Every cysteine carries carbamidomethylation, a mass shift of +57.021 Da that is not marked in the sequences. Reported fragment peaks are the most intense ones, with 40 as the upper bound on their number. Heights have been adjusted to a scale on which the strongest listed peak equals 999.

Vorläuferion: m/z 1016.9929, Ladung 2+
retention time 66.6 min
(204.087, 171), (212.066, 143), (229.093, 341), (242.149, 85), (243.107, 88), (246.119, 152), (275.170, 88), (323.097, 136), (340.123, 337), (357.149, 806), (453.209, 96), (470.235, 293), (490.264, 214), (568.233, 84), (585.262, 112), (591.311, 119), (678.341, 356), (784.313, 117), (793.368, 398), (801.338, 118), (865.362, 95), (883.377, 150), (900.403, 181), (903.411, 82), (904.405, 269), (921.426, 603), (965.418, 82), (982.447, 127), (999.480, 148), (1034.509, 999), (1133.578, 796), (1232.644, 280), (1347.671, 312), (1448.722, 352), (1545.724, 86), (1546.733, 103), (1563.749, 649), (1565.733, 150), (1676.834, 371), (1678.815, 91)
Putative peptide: NNQLDTDVVIQDSTSQQK, firm
Theoretical neutral mass: 2031.9709 Da
Mass error: +0.2 ppm
Intensity explained: 91%
Backbone bonds with an ion: 14 of 17
Labelled peaks: y_9 at 1034.509; b_3 at 357.149; y_10 at 1133.578; y_14 at 1563.749; y_8 at 921.426; y_7 at 793.368; y_15 at 1676.834; y_6 at 678.341; y_13 at 1448.722; b_2 at 229.093; b_3-NH3 at 340.123; y_12 at 1347.671; b_4 at 470.235; y_11 at 1232.644; y_8-NH3 at 904.405; y_4 at 490.264; b_8 at 900.403; b_8-NH3 at 883.377; b_9 at 999.480; b_2-NH3 at 212.066; b_9-NH3 at 982.447; y_5 at 591.311; b_7 at 801.338; b_7-NH3 at 784.313; b_5 at 585.262; y_14-NH3 at 1546.733; b_4-NH3 at 453.209; y_2 at 275.170; internal NQ at 243.107; y_14-H2O at 1545.724; internal QL at 242.149; b_5-NH3 at 568.233; y_8-H2O at 903.411

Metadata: Digestion: trypsin.